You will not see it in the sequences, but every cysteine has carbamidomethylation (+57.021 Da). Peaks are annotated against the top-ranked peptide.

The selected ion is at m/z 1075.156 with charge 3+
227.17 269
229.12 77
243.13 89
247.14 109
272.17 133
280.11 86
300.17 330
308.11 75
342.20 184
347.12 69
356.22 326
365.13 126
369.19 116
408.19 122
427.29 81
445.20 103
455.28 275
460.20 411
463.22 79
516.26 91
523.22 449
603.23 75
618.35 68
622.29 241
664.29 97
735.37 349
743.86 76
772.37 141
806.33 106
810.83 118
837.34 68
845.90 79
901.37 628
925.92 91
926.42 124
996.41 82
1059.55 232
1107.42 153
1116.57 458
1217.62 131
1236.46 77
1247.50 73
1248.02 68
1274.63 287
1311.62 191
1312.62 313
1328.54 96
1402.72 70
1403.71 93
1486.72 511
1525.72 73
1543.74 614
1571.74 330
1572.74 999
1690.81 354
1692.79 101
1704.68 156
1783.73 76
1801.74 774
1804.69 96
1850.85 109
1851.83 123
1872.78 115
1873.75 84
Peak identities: y6 at 806.33, y9 at 1107.42, y10 at 1236.46, y14 at 1704.68, y15 at 1801.74, y15 2+ at 901.37, y16 at 1872.78, y23 2+ at 1328.54, b2 at 227.17, b3 at 356.22, b4 at 455.28, y15-H2O at 1783.73, a4 at 427.29, int. LEV at 342.20
Plausible peptides: {"ILEVLYATEDGFAPPEEIEGEDHEDDKY": "fairly high"}
Mods: none; Share of listed intensity explained: 26%; Bond coverage: 10 of 27; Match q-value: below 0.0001; Protein's organism: Nasonia vitripennis; Observed mass: 3222.446 Da

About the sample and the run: Source species: Nasonia vitripennis. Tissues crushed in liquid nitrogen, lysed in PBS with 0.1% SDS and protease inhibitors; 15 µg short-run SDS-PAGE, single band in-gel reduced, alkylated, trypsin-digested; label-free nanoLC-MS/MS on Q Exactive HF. The peptides result from digestion with trypsin. The spectra were recorded on Q Exactive HF.